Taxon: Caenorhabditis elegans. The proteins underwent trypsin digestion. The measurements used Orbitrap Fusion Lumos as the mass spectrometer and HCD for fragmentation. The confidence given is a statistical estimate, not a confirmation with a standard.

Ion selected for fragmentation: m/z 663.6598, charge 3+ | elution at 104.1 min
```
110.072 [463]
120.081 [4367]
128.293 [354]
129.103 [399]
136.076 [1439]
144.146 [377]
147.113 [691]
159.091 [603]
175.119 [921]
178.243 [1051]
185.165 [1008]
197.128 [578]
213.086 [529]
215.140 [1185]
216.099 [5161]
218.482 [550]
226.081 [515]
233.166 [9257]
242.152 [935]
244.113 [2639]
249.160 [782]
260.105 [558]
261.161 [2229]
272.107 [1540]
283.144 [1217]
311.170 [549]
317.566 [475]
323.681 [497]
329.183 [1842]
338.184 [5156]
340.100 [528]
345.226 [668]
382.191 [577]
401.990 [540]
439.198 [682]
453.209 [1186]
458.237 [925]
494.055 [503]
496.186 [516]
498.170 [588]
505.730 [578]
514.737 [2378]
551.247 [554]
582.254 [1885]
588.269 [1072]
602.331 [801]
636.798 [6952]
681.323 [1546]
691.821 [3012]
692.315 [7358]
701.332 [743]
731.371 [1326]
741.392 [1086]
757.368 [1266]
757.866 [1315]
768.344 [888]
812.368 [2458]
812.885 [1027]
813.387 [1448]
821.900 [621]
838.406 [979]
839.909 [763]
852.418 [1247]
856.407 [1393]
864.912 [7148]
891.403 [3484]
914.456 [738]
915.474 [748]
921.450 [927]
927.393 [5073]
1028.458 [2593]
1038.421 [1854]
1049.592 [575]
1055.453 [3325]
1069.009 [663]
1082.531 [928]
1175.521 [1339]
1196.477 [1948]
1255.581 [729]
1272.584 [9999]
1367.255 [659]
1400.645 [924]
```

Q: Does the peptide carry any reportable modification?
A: Yes, the peptide bears carbamidomethylation on C10.

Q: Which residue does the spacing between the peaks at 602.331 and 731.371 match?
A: A difference of 129.040 is observed; it matches glutamate (E), residue mass 129.043.

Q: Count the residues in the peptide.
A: It contains 16 residues.

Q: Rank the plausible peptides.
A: FLSQIQPFHC[Carbamidomethyl]EQELGR
Estimated confidence: secure
Other contenders: none in contention

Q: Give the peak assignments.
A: Imm-H at 110.072; Imm-F at 120.081; y1 at 175.119; internal SQ at 216.099; a2 at 233.166; internal QI at 242.152; b2 at 261.161; internal LSQ-H2O at 311.170; internal LSQ at 329.183; y3 at 345.226; internal PFH at 382.191; b4-H2O at 458.237; y8-H2O²⁺ at 505.730; y8²⁺ at 514.737; y9²⁺ at 588.269; y5 at 602.331; y10²⁺ at 636.798; y11-H2O²⁺ at 691.821; y11-NH3²⁺ at 692.315; y6 at 731.371; y12²⁺ at 757.368; y12²⁺ isotope at 757.866; y13-NH3²⁺ at 812.885; y13-NH3²⁺ isotope at 813.387; y14-NH3²⁺ at 856.407; y14²⁺ at 864.912; y7 at 891.403; y15²⁺ at 921.450; y8 at 1028.458; y9 at 1175.521; y10 at 1272.584; y11 at 1400.645

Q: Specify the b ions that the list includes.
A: b2.